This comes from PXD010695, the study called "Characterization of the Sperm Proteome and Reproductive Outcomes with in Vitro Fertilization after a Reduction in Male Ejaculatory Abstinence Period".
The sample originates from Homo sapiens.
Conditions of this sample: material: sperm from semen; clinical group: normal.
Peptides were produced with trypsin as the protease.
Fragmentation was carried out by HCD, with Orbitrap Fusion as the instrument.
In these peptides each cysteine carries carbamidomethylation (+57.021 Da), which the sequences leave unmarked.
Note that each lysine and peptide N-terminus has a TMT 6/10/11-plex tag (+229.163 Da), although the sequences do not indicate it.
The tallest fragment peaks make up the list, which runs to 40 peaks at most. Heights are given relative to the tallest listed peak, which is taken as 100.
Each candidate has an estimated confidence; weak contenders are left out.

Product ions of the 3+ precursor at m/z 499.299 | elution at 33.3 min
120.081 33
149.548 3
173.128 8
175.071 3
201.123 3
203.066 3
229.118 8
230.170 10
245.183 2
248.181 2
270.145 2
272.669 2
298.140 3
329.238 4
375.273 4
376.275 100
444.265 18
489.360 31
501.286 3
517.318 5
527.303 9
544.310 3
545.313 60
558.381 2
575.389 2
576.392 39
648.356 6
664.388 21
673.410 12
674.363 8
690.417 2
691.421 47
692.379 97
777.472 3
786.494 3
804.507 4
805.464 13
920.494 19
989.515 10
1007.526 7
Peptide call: VDTFLDSLK - 0.99
Modifications: only the fixed ones; Molecular formula: C63[13C]8H116N12[15N]2O20; Theoretical neutral mass: 1494.8699 Da; Cleavages seen: 8 of 8; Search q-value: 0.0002; Protein match: Dynein axonemal heavy chain 17 (DNAH17, Q9UFH2); Residues: 3194-3202
Labelled peaks: y1 = 376.275, b4 = 692.379, b3 = 545.313, y4 = 691.421, y3 = 576.392, F immonium = 120.081, y2 = 489.360, a4 = 664.388, b6 = 920.494, b2 = 444.265, b5 = 805.464, y4-H2O = 673.410, b7-H2O = 989.515, whole tag = 230.170, b3-H2O = 527.303, internal SL-CO = 173.128, internal LD = 229.118, b7 = 1007.526, a3 = 517.318, y5 = 804.507, b1 = 329.238, a5 = 777.472, internal SL = 201.123, internal DS = 203.066, internal DS-CO = 175.071, y5-H2O = 786.494, y2++ = 245.183, y3-H2O = 558.381